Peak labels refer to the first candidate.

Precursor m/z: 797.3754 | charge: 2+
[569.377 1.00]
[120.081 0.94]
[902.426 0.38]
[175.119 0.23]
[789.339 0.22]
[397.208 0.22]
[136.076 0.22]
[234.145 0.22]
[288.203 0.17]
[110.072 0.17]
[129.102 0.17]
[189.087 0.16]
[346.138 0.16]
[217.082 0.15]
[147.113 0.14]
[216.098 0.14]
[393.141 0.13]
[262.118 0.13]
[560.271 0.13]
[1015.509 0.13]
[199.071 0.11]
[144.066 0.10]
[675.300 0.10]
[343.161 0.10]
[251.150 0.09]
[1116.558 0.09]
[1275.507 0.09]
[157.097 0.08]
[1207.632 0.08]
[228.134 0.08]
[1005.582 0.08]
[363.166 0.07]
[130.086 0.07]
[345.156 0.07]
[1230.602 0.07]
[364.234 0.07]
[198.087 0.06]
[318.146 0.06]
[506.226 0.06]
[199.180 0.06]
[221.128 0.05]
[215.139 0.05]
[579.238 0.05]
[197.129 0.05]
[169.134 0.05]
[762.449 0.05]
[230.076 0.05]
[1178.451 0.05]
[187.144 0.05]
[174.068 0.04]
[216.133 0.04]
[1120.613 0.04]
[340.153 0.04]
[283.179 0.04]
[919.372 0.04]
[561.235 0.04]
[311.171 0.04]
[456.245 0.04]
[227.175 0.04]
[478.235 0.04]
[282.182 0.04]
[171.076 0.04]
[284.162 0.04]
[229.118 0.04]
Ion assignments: 147.113 y(1) +K | 234.145 y(2) +S | 397.208 y(3) +Y | 560.271 y(4) +Y | 675.300 y(5) +D | 789.339 y(6) +N | 902.426 y(7) +I | 1015.509 y(8) +I | 1116.558 y(9) +T | 1230.602 y(10) +N | 217.082 b(2) +DT | 579.238 b(5) +FNT | 129.102 y(1)-H2O | 130.086 y(1)-NH3 | 216.133 y(2)-H2O | 199.071 b(2)-H2O | 346.138 b(3)-H2O | 561.235 b(5)-H2O | 189.087 a(2) | 187.144 TI-CO internal | 197.129 TI-H2O internal | 198.087 NT-H2O internal | 199.180 II-CO internal | 215.139 TI internal | 216.098 NT internal | 227.175 II internal | 228.134 IN internal | 230.076 ND internal | 262.118 FN internal | 343.161 IND internal | 345.156 TFN-H2O internal | 363.166 TFN internal | 393.141 NDY internal | 456.245 IIND internal | 506.226 INDY internal | 120.081 Imm-F | 136.076 Imm-Y
Candidate: DTFNTIINDYYSK
P(correct): 99%
Modified residues: none
Elemental formula: C72H104N16O25
Precursor error: +0.2 ppm
Neutral mass: 1592.736 Da
Order taken from the database: D1-T2

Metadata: Species in the dataset: Spodoptera frugiperda and Trichoplusia ni. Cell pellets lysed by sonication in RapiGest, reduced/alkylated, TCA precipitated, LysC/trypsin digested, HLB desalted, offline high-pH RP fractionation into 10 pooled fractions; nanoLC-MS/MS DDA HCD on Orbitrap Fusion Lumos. The sample: strain: Sf21; material: cells; extract: tryptic peptides, high pH reversed-phase prefractionated; method: MaxQuant Andromeda peak list, HCD FTMS. Digestion protease: trypsin. Peaks come from MaxQuant's processed lists, in which most multiply charged fragments are given as 1+.